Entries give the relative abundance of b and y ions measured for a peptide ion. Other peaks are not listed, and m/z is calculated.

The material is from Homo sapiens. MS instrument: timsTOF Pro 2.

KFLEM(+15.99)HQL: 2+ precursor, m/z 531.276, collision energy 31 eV
(933.4499, 1.00) <y7>
(930.4502, 0.36) <b7>
(802.3916, 0.84) <b6>
(786.3815, 0.95) <y6>
(673.2974, 0.23) <y5>
(665.3327, 0.63) <b5>
(544.2548, 0.57) <y4>
(518.2973, 0.26) <b4>
(397.2194, 0.61) <y3>
(389.2547, 0.54) <b3>
(276.1707, 0.82) <b2>

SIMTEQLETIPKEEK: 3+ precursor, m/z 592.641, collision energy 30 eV
(1243.6239, 0.15) <b11>
(1214.6627, 0.06) <y10>
(1086.6041, 0.30) <y9>
(973.5201, 0.20) <y8>
(932.4393, 0.30) <b8>
(844.9424, 0.44) <y14^2>
(844.4775, 0.44) <y7>
(815.4056, 0.14) <b14^2>
(803.3968, 0.24) <b7>
(788.4004, 0.49) <y13^2>
(743.4298, 0.05) <y6>
(722.8801, 0.74) <y12^2>
(690.3127, 0.29) <b6>
(672.3563, 0.26) <y11^2>
(630.3457, 1.00) <y5>
(607.8350, 0.38) <y10^2>
(543.8057, 0.47) <y9^2>
(433.2115, 0.25) <b4>

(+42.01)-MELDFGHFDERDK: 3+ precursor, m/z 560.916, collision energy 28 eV
(1003.4592, 0.04) <y8>
(946.4377, 0.10) <y7>
(809.3788, 0.44) <y6>
(754.3442, 1.00) <y12^2>
(689.8229, 0.62) <y11^2>
(662.3104, 0.36) <y5>
(633.2809, 0.74) <y10^2>
(575.7675, 0.30) <y9^2>
(547.2834, 0.25) <y4>
(531.2119, 0.18) <b4>
(502.2332, 0.34) <y8^2>
(473.7225, 0.28) <y7^2>
(405.1931, 0.78) <y6^2>
(303.1009, 0.37) <b2>

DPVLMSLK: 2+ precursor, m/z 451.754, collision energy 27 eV
(787.4746, 0.48) <y7>
(690.4219, 1.00) <y6>
(643.3120, 0.32) <b6>
(591.3535, 0.92) <y5>
(556.2800, 0.83) <b5>
(478.2694, 0.52) <y4>
(425.2395, 0.50) <b4>
(347.2289, 0.42) <y3>
(312.1554, 0.80) <b3>
(213.0870, 0.98) <b2>

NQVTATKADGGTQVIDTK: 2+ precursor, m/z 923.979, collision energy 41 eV
(1484.7704, 0.56) <b15>
(1333.6958, 0.52) <y13>
(1232.6481, 0.11) <y12>
(1104.5531, 0.24) <y11>
(1033.5160, 0.12) <y10>
(918.4891, 0.11) <y9>
(814.4418, 0.96) <b8>
(804.4462, 0.49) <y7>
(575.3399, 0.56) <y5>
(476.2715, 0.41) <y4>
(443.2249, 0.12) <b4>
(363.1874, 0.43) <y3>
(342.1772, 0.66) <b3>
(248.1605, 1.00) <y2>

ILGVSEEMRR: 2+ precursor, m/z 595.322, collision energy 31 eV
(1076.5518, 0.61) <y9>
(1015.5241, 0.42) <b9>
(906.4462, 0.49) <y7>
(720.3458, 1.00) <y5>
(599.3399, 0.22) <b6>
(591.3032, 0.57) <y4>
(470.2973, 0.64) <b5>

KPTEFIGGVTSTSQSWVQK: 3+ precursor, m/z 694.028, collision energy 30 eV
(1520.7592, 0.17) <b15>
(1307.6591, 0.39) <y12>
(1305.6685, 0.26) <b13>
(1218.6365, 0.30) <b12>
(1151.5691, 0.38) <y10>
(1117.5887, 0.66) <b11>
(1050.5215, 0.83) <y9>
(1030.5568, 0.40) <b10>
(967.4863, 0.63) <b18^2>
(963.4894, 0.44) <y8>
(929.5091, 0.56) <b9>
(903.4570, 0.31) <b17^2>
(877.4414, 0.06) <y16^2>
(862.4418, 1.00) <y7>
(853.9229, 0.88) <b16^2>
(830.4407, 0.71) <b8>
(812.9201, 0.36) <y15^2>
(775.4097, 0.65) <y6>
(773.4192, 0.47) <b7>
(760.8832, 0.44) <b15^2>
(717.3672, 0.52) <b14^2>
(716.3978, 0.33) <b6>
(653.3379, 0.38) <b13^2>
(647.3511, 0.74) <y5>
(625.8224, 0.46) <y11^2>
(603.3137, 0.35) <b5>
(576.2882, 0.26) <y10^2>
(560.3191, 0.74) <y4>
(559.2980, 0.51) <b11^2>
(525.7643, 0.58) <y9^2>
(515.7820, 0.85) <b10^2>
(482.2484, 0.20) <y8^2>
(431.7245, 0.46) <y7^2>
(415.7240, 0.39) <b8^2>
(374.2398, 0.59) <y3>
(275.1714, 0.44) <y2>

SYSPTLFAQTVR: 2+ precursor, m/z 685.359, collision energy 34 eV
(1119.6157, 0.34) <y10>
(1096.5310, 0.19) <b10>
(1032.5836, 0.62) <y9>
(995.4833, 0.08) <b9>
(935.5309, 0.48) <y8>
(867.4247, 0.19) <b8>
(834.4832, 0.66) <y7>
(796.3876, 0.15) <b7>
(721.3992, 1.00) <y6>
(649.3192, 0.28) <b6>
(574.3307, 0.45) <y5>
(536.2351, 0.28) <b5>
(503.2936, 0.30) <y4>
(435.1874, 0.14) <b4>
(375.2350, 0.24) <y3>
(338.1347, 0.36) <b3>
(274.1874, 0.16) <y2>
(251.1026, 0.43) <b2>

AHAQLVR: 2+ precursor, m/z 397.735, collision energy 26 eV
(723.4260, 0.03) <y6>
(620.3515, 0.02) <b6>
(586.3671, 1.00) <y5>
(521.2831, 0.03) <b5>
(515.3300, 0.22) <y4>
(408.1990, 0.02) <b4>
(387.2714, 0.05) <y3>
(280.1404, 0.03) <b3>
(274.1874, 0.02) <y2>
(209.1033, 0.07) <b2>

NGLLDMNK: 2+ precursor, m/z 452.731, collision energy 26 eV
(790.4128, 0.04) <y7>
(758.3502, 0.07) <b7>
(733.3913, 0.11) <y6>
(620.3073, 1.00) <y5>
(507.2231, 0.29) <y4>
(392.1962, 0.17) <y3>
(285.1557, 0.13) <b3>
(261.1557, 0.12) <y2>

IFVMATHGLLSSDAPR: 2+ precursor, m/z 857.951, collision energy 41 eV
(1454.7421, 0.07) <y14>
(1372.6930, 0.32) <b13>
(1355.6736, 0.07) <y13>
(1224.6332, 0.23) <y12>
(1153.5961, 0.32) <y11>
(1083.6019, 0.38) <b10>
(1052.5483, 0.32) <y10>
(970.5179, 0.17) <b9>
(915.4894, 0.28) <y9>
(858.4680, 1.00) <y8>
(857.4338, 0.30) <b8>
(800.4124, 0.08) <b7>
(745.3839, 0.24) <y7>
(663.3535, 0.46) <b6>
(632.2998, 0.27) <y6>
(562.3058, 0.29) <b5>
(545.2678, 0.17) <y5>
(491.2686, 0.30) <b4>
(360.2282, 0.35) <b3>
(343.2088, 0.38) <y3>
(261.1598, 0.41) <b2>

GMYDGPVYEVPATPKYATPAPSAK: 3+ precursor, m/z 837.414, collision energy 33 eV
(1399.7579, 0.06) <y14>
(1161.5863, 0.25) <y22^2>
(1130.6205, 0.12) <y11>
(1111.4764, 0.17) <b10>
(1080.0546, 0.29) <y21^2>
(1055.0035, 0.37) <b20^2>
(1022.5411, 0.28) <y20^2>
(1012.4081, 0.24) <b9>
(994.0304, 0.58) <y19^2>
(945.5040, 0.22) <y18^2>
(920.4348, 0.24) <b17^2>
(905.4727, 0.20) <y9>
(895.9698, 0.56) <y17^2>
(883.3655, 0.36) <b8>
(814.4381, 1.00) <y16^2>
(749.9169, 0.73) <y15^2>
(742.4094, 0.35) <y8>
(720.3021, 0.23) <b7>
(700.3826, 0.59) <y14^2>
(671.3723, 0.05) <y7>
(621.2337, 0.21) <b6>
(616.3377, 0.47) <y12^2>
(570.3246, 0.38) <y6>
(565.8138, 0.31) <y11^2>
(524.1810, 0.75) <b5>
(467.1595, 0.50) <b4>
(402.2347, 0.24) <y4>
(352.1326, 0.19) <b3>

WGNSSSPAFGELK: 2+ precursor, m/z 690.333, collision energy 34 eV
(1022.5153, 0.11) <y10>
(935.4833, 0.24) <y9>
(848.4512, 0.38) <y8>
(787.3369, 0.37) <b8>
(761.4192, 0.91) <y7>
(593.3293, 0.67) <y5>
(532.2150, 0.52) <b5>
(445.1830, 0.44) <b4>
(358.1510, 1.00) <b3>